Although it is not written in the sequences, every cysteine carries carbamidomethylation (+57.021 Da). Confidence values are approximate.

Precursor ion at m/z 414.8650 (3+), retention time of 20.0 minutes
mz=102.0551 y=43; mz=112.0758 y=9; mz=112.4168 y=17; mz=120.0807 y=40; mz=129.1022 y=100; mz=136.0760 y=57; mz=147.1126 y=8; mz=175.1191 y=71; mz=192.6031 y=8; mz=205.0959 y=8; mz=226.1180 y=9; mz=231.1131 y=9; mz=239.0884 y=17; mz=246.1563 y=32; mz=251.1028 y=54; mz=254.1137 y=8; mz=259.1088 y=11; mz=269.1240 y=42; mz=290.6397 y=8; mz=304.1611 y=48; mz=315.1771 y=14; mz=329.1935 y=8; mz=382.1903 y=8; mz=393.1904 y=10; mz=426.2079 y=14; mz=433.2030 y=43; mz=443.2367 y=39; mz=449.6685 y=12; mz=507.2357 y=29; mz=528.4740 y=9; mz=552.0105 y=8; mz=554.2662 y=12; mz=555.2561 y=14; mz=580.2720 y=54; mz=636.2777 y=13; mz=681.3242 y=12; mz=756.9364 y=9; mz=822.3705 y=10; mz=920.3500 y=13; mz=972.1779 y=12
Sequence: IKDYSENM[+15.9949]AR
Estimated probability: 99%
Mods: oxidation on M8; Bonds covered: 5 of 9; Protein: Protein translocase subunit SecD (secD, S5ZWP1); Precursor neutral mass: 1241.573 Da
Fragment matches:
  102.0551 immonium E
  136.0760 immonium Y
  175.1191 y(1)
  246.1563 y(2)
  304.1611 b(5)^2
  329.1935 y(3)-CH4SO
  393.1904 y(3)
  443.2367 y(4)-CH4SO
  507.2357 y(4)
  636.2777 y(5)
  822.3705 y(7)-CH4SO

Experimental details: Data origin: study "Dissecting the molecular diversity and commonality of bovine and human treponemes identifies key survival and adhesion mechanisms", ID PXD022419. The peptides come from proteins digested with trypsin. Spectrometer: Q Exactive.